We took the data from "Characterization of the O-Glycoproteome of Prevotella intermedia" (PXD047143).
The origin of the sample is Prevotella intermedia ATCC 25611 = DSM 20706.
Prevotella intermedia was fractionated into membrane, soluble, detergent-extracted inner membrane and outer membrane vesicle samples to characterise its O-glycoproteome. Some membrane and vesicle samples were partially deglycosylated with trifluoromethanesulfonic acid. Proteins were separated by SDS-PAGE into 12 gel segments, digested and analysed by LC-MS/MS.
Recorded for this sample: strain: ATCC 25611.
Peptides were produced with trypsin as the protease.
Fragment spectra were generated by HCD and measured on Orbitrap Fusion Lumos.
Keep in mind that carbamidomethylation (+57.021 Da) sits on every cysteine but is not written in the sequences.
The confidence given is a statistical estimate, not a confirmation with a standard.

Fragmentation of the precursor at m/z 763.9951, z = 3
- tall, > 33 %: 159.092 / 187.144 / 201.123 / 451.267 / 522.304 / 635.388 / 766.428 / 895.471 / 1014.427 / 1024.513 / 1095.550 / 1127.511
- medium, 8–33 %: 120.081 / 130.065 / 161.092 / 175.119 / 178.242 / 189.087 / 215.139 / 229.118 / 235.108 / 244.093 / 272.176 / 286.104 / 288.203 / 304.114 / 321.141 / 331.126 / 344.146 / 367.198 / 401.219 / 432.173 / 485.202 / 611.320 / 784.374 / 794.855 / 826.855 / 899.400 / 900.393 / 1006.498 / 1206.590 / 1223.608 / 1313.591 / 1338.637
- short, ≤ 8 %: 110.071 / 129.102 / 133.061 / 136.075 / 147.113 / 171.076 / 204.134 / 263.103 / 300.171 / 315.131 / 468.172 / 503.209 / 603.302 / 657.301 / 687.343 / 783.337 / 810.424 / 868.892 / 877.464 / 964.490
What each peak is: 147.113 = y(1) +K; 204.134 = y(2) +G; 367.198 = y(3) +Y; 611.320 = y(5) +PF; 783.337 = y(12)(2+); 826.855 = y(13)(2+) +S; 900.393 = y(14)(2+) +F; 229.118 = b(2) +DI; 344.146 = b(3) +D; 129.102 = y(1)-H2O; 794.855 = y(13)-CH4SO(2+); 201.123 = a(2); 110.071 = imm H; 120.081 = imm F; 136.075 = imm Y
Rank 1: DIDFFSMCEHHM(+15.99)LPFYGK, probability 0.60 / DIDFFSM(+15.99)CEHHMLPFYGK, probability 0.40
Protein: GTP cyclohydrolase 1 (folE, A0A0T7ANB3)
Position in protein: 77-94
Probably co-isolated: TIWIDDNYFNAR/2 at m/z 764.37, with 175.119 = y(1); 215.139 = b(2); 401.219 = b(3); 784.374 = y(6); 899.400 = y(7); 1014.427 = y(8); 1127.511 = y(9); 1313.591 = y(10)